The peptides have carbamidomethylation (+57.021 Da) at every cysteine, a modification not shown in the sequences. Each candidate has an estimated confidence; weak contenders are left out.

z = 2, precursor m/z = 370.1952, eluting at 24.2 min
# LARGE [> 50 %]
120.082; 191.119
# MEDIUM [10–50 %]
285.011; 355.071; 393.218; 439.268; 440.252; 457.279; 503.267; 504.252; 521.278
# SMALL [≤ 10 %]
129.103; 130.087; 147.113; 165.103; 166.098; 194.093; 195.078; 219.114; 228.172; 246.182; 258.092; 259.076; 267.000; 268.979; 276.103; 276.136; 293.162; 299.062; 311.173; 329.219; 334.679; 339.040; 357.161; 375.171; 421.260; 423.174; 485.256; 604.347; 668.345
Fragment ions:
m/z 147.113: y1 +K
m/z 246.182: y2 +V
m/z 393.218: y3 +M(ox)
m/z 521.278: y4 +Q
m/z 668.345: y5 +F
m/z 334.679: y5++
m/z 219.114: b2 +AF
m/z 129.103: y1-H2O
m/z 130.087: y1-NH3
m/z 228.172: y2-H2O
m/z 329.219: y3-CH4SO
m/z 457.279: y4-CH4SO
m/z 503.267: y4-H2O
m/z 504.252: y4-NH3
m/z 604.347: y5-CH4SO
m/z 191.119: a2
m/z 276.103: int(QM(ox))
m/z 276.136: int(FQ)
m/z 375.171: int(QM(ox)V)
m/z 423.174: int(FQM(ox))
m/z 120.082: F immonium
First choice: AFQM(ox)VK
Assignment confidence: 0.99
Next best: none close
PTMs: oxidation on M4
Chemical formula: C33H54N8O9S
Source protein: Dual specificity phosphatase 28 (DUSP28, Q4G0W2)
Protein positions: 129-134
Taxon: Homo sapiens

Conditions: Sample source (organism): Homo sapiens. The digestion used trypsin. The spectra were recorded with HCD fragmentation.